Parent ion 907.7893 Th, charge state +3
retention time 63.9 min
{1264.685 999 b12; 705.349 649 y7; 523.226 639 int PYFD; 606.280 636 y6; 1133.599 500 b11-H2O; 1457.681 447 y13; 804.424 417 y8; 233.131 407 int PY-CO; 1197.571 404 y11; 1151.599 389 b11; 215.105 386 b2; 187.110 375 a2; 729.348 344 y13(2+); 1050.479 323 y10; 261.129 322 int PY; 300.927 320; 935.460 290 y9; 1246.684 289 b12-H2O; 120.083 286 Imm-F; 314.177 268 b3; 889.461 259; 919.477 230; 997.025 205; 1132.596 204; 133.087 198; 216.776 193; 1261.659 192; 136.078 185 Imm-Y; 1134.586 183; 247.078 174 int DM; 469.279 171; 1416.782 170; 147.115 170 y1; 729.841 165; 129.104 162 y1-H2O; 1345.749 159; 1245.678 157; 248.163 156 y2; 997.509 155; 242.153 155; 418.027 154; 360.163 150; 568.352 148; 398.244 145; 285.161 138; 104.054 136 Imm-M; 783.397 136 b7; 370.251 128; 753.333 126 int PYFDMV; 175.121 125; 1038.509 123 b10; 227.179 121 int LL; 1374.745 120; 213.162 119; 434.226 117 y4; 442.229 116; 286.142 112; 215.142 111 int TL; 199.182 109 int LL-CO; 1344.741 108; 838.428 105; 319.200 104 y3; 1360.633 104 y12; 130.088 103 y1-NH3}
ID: DVVFANHPGTLLPYFDMVVGDDATK
Posterior probability: 99%
Elemental formula: C124H185N29O38S
Mass error: +11.2 ppm
Explained intensity: 69%
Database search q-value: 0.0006

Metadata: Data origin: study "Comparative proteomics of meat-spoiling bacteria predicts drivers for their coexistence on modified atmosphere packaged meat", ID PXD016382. The sample: material: bacterial cells; medium: meat simulation medium; time: exponential growth phase. Proteins were digested with trypsin. Instrument: Q Exactive HF-X, HCD.